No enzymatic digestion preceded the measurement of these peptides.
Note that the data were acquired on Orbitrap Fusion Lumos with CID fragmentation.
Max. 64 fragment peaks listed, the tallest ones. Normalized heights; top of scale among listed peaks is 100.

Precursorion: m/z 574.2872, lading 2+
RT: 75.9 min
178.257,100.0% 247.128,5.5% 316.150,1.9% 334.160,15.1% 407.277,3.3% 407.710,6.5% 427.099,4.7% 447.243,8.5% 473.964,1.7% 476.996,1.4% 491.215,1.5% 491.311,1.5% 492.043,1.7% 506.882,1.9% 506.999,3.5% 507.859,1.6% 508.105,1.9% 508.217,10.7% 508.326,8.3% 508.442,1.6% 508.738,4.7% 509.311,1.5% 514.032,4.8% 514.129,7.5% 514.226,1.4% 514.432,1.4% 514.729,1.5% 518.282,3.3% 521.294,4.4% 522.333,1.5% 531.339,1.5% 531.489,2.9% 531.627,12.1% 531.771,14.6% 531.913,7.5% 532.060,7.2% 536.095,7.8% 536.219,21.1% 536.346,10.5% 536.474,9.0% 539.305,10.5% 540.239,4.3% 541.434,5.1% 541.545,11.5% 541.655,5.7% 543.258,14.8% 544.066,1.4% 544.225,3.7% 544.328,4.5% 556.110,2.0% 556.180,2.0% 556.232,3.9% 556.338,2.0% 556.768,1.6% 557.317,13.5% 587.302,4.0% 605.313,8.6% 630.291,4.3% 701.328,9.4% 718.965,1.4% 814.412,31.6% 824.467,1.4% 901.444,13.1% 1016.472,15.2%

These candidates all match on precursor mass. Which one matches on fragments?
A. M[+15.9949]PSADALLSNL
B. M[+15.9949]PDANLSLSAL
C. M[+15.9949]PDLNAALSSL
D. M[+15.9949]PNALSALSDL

Option D, M[+15.9949]PNALSALSDL. Matched b and y ions: 1 for A, 1 for B, 1 for C and 11 for D.

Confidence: high
Peak identities: b8 = 814.412; b10 = 1016.472; y3 = 334.160; b5 = 543.258; b9 = 901.444; b7 = 701.328; y6 = 605.313; y4 = 447.243; y2 = 247.128; b6 = 630.291; y6-18 = 587.302; y5 = 518.282; y3-18 = 316.150